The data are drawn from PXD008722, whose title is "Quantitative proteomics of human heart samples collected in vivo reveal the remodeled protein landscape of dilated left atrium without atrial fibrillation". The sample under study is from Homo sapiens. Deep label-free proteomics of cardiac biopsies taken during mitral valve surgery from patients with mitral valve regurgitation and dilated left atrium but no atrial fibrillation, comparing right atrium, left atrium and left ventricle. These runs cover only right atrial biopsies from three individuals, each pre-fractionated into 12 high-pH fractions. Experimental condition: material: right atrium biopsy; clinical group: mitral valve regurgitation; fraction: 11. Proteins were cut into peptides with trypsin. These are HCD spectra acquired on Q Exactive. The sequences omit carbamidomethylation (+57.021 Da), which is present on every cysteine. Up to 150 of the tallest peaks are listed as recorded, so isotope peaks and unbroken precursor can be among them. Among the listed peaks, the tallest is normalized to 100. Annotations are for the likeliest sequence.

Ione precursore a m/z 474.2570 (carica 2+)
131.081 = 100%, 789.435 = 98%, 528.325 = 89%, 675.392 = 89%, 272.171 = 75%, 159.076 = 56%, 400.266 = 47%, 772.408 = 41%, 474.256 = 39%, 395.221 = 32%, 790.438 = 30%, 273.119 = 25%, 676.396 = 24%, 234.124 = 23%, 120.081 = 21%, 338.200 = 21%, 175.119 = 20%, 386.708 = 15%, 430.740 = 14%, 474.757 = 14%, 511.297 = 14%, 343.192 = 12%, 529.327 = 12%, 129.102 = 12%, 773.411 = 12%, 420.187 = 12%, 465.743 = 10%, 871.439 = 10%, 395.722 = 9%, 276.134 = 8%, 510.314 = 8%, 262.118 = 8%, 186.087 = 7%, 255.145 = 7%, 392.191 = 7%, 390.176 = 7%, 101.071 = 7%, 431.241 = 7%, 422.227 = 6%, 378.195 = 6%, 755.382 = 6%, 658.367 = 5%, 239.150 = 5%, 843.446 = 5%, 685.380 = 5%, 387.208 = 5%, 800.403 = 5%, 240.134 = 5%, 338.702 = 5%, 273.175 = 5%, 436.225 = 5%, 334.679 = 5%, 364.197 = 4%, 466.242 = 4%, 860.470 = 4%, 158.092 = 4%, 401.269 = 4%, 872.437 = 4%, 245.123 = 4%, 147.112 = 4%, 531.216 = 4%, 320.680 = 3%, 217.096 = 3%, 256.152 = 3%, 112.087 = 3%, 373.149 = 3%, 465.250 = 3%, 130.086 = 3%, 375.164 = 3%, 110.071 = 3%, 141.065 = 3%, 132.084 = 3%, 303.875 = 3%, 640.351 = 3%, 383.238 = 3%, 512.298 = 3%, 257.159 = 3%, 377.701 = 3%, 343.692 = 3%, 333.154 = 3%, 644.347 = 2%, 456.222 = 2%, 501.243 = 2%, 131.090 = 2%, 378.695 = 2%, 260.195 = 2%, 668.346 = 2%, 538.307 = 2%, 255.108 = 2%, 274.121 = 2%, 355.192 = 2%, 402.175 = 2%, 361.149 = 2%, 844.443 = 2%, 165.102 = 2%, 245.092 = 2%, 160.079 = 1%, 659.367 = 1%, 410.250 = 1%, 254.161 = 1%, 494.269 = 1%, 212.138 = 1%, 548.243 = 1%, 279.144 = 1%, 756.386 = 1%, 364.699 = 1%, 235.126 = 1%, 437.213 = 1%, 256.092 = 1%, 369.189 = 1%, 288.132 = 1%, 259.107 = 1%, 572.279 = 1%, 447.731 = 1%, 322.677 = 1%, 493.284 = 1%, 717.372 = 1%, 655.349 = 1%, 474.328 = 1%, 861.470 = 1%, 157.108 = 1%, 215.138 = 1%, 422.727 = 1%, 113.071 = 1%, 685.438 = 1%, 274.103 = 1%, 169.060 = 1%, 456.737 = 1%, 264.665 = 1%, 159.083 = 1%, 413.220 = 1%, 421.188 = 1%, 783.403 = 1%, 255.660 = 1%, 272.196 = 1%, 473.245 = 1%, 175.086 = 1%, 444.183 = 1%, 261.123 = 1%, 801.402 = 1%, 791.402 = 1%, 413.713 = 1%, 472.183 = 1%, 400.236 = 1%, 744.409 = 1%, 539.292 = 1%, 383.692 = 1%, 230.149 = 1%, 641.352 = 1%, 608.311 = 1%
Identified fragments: y1 at 175.119, y2 at 272.171, y3 at 400.266, y4 at 528.325, y4^2 at 264.665, y5 at 675.392, y5^2 at 338.200, y6 at 789.435, y6^2 at 395.221, y7 at 860.470, y7^2 at 430.740, b2 at 159.076, b3 at 273.119, b4 at 420.187, b5 at 548.243, y1-H2O at 157.108, y1-NH3 at 158.092, y2-H2O at 254.161, y2-NH3 at 255.145, y3-NH3 at 383.238, y4-H2O at 510.314, y4-NH3 at 511.297, y5-NH3 at 658.367, y6-NH3 at 772.408, y6-NH3^2 at 386.708, y7-NH3 at 843.446, y7-NH3^2 at 422.227, b2-H2O at 141.065, b3-H2O at 255.108, b3-NH3 at 256.092, b4-H2O at 402.175, b5-NH3 at 531.216, b7-H2O at 755.382, b7-H2O^2 at 378.195, a2 at 131.081, a3 at 245.123, a4 at 392.191, precursor-H2O^2 at 465.250, precursor-NH3^2 at 465.743, precursor^2 at 474.256, int. AN at 186.087, int. NF-CO at 234.124, int. QK at 257.159, int. NF at 262.118, int. FQ at 276.134, int. ANF at 333.154, int. NFQ at 390.176, imm Q at 101.071, imm R-NH3 at 112.087, imm F at 120.081, a2+i at 132.084, b2+i at 160.079, int. NF-CO+i at 235.126, y2+i at 273.175, b3+i at 274.121, y5^2+i at 338.702, b7-H2O^2+i at 378.695, y6-NH3^2+i at 387.208, y6^2+i at 395.722, y3+i at 401.269, b4+i at 421.188, y7-NH3^2+i at 422.727, y7^2+i at 431.241, precursor-NH3^2+i at 466.242, precursor^2+i at 474.757, y4-NH3+i at 512.298, y4+i at 529.327, y5-NH3+i at 659.367, y5+i at 676.396, b7-H2O+i at 756.386, y6-NH3+i at 773.411, y6+i at 790.438, y7-NH3+i at 844.443, y7+i at 861.470
Peptide: SANFQKPR
Chance of being right: 99%
Chemical formula: C41H66N14O12 | Intensity explained: 87% | Bond coverage: 7 of 7 | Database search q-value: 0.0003 | Protein: Myosin-7 (MYH7, P12883) | Neutral mass: 946.499 Da